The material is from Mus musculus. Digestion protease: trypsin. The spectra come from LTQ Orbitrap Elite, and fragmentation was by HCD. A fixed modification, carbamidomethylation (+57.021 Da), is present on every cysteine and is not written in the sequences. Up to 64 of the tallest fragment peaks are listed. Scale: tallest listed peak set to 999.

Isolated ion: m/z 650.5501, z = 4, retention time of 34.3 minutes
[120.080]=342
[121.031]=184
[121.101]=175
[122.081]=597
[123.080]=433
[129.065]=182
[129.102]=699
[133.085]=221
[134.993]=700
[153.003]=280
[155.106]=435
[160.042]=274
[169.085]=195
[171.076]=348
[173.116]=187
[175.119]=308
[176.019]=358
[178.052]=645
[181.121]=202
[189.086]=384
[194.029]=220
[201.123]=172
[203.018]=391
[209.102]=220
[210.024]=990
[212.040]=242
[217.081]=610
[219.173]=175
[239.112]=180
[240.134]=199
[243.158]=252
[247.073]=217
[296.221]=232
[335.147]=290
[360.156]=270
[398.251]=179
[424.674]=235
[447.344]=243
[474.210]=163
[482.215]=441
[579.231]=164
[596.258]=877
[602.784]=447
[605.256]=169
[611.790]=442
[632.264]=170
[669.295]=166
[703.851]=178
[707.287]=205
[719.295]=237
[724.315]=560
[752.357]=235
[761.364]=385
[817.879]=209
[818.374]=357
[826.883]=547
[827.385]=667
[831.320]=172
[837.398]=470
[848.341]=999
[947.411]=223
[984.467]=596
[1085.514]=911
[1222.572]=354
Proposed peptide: TDEKMNEVMDLAHTFLQNFCR, 0.99
Calculated mass: 2598.1665 Da
Error: +1.8 ppm
Backbone bonds with an ion: 16 of 20
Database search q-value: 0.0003
Protein: Inositol 1,4,5-trisphosphate-gated calcium channel ITPR2 (Itpr2, Q9Z329)
Taxon: Mus musculus
Observed mass: 2598.171 Da
Peak identities:
* 848.341 = b7
* 1085.514 = y8
* 596.258 = y4
* 827.385 = y13²⁺+i
* 217.081 = b2
* 984.467 = y7
* 724.315 = y5
* 826.883 = y13²⁺
* 837.398 = y6
* 602.784 = y9-H2O²⁺
* 611.790 = y9²⁺
* 482.215 = y3
* 761.364 = y12²⁺
* 189.086 = a2
* 818.374 = y13-NH3²⁺
* 1222.572 = y9
* 120.080 = F immonium
* 175.119 = y1
* 335.147 = y2
* 360.156 = b6²⁺
* 719.295 = b6
* 752.357 = y12-H2O²⁺
* 424.674 = b7²⁺
* 947.411 = b8
* 209.102 = AH internal
* 247.073 = MD internal
* 817.879 = y13-H2O²⁺
* 707.287 = y5-NH3
* 239.112 = HT internal
* 703.851 = y11²⁺
* 831.320 = b7-NH3
* 605.256 = b5
* 579.231 = y4-NH3